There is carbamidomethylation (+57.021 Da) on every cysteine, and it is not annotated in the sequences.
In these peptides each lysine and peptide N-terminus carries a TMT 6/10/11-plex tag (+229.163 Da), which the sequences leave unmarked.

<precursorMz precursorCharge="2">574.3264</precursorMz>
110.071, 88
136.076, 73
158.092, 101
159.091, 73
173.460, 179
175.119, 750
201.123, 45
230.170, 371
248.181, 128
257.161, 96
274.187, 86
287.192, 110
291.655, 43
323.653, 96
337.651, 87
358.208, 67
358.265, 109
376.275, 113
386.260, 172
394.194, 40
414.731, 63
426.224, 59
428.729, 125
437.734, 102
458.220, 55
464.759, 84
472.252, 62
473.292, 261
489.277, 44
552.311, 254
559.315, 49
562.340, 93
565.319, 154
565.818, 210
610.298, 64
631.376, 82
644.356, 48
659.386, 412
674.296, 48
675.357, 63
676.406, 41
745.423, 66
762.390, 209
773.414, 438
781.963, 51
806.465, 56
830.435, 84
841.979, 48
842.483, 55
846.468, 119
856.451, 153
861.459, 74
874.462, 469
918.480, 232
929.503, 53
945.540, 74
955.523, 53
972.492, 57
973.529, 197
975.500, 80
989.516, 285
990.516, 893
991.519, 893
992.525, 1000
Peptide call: GVSWNTVR
Match probability: 99%
Other candidates: nothing close
Molecular formula: C48[13C]4H83N14[15N]O14
Precursor mass error: +3.0 ppm
Matched intensity: 42%
Cleavages seen: 7 of 7
Source protein: Dynein axonemal heavy chain 8 (DNAH8, Q96JB1)
Position in protein: 4101-4108
Protein's organism: Homo sapiens
Neutral mass: 1146.638 Da
Order not fixed by the main ion series: none
Marked peaks:
110.071, 88 (n/a)
136.076, 73 (n/a)
158.092, 101 (y1-NH3)
159.091, 73 (imm. W)
173.460, 179 (n/a)
175.119, 750 (y1)
201.123, 45 (n/a)
230.170, 371 (cleaved tag)
248.181, 128 (n/a)
257.161, 96 (y2-NH3)
274.187, 86 (y2)
287.192, 110 (b1)
291.655, 43 (n/a)
323.653, 96 (n/a)
337.651, 87 (n/a)
358.208, 67 (y3-NH3)
358.265, 109 (a2)
376.275, 113 (n/a)
386.260, 172 (b2)
394.194, 40 (n/a)
414.731, 63 (n/a)
426.224, 59 (n/a)
428.729, 125 (n/a)
437.734, 102 (n/a)
458.220, 55 (n/a)
464.759, 84 (n/a)
472.252, 62 (y4-NH3)
473.292, 261 (b3)
489.277, 44 (y4)
552.311, 254 (n/a)
559.315, 49 (n/a)
562.340, 93 (n/a)
565.319, 154 (prec-H2O^2+)
565.818, 210 (prec-H2O^2+ isotope)
610.298, 64 (n/a)
631.376, 82 (n/a)
644.356, 48 (n/a)
659.386, 412 (n/a)
674.296, 48 (n/a)
675.357, 63 (y5)
676.406, 41 (n/a)
745.423, 66 (a5)
762.390, 209 (y6)
773.414, 438 (b5)
781.963, 51 (n/a)
806.465, 56 (n/a)
830.435, 84 (n/a)
841.979, 48 (n/a)
842.483, 55 (n/a)
846.468, 119 (a6)
856.451, 153 (b6-H2O)
861.459, 74 (y7)
874.462, 469 (b6)
918.480, 232 (n/a)
929.503, 53 (n/a)
945.540, 74 (a7)
955.523, 53 (b7-H2O)
972.492, 57 (n/a)
973.529, 197 (b7)
975.500, 80 (n/a)
989.516, 285 (n/a)
990.516, 893 (n/a)
991.519, 893 (n/a)
992.525, 1000 (n/a)

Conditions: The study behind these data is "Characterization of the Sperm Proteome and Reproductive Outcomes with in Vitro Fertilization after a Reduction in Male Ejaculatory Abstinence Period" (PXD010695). Material from Homo sapiens was analysed. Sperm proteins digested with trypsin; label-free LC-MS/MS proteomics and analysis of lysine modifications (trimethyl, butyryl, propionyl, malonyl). Experimental condition: material: sperm from semen; clinical group: normal. Proteolysis: trypsin. Data were collected with HCD fragmentation on Orbitrap Fusion.